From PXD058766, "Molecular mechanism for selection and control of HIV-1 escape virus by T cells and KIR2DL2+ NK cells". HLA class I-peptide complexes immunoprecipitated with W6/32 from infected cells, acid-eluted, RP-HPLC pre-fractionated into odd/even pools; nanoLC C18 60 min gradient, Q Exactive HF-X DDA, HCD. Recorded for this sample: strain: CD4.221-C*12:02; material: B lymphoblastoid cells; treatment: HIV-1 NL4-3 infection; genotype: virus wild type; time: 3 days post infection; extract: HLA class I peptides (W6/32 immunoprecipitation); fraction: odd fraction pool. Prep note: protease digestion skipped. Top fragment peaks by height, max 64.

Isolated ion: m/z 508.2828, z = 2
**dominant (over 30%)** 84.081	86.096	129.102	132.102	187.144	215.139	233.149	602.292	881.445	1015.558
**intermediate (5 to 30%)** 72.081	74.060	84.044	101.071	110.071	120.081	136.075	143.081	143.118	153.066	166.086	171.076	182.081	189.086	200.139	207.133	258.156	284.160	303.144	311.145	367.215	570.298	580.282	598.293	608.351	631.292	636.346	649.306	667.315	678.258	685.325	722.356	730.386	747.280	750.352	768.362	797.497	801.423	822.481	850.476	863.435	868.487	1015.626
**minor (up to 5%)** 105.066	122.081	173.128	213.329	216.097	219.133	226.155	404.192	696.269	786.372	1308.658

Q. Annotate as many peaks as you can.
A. 74.060 a1, 84.081 Imm-K-NH3, 86.096 Imm-L/I, 110.071 Imm-H, 120.081 Imm-F, 166.086 y1, 187.144 a2, 215.139 b2, 303.144 y2, 404.192 y3, 602.292 y5, 730.386 y6, 801.423 y7, 822.481 a8, 850.476 b8, 1015.558 p

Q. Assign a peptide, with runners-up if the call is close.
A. TIAKPTTHF, probability 0.99

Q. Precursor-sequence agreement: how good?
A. Since the calculated m/z is 508.2822, the error works out to +1.2 ppm.

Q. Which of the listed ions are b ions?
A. b2 and b8.

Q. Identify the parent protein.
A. Sentrin-specific protease 1 (SENP1, Q9P0U3, Homo sapiens), residues 207 to 215.

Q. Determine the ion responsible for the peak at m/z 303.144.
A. The peak at m/z 303.144 is assigned to y2, which represents the last 2 residues (HF), charge 1+.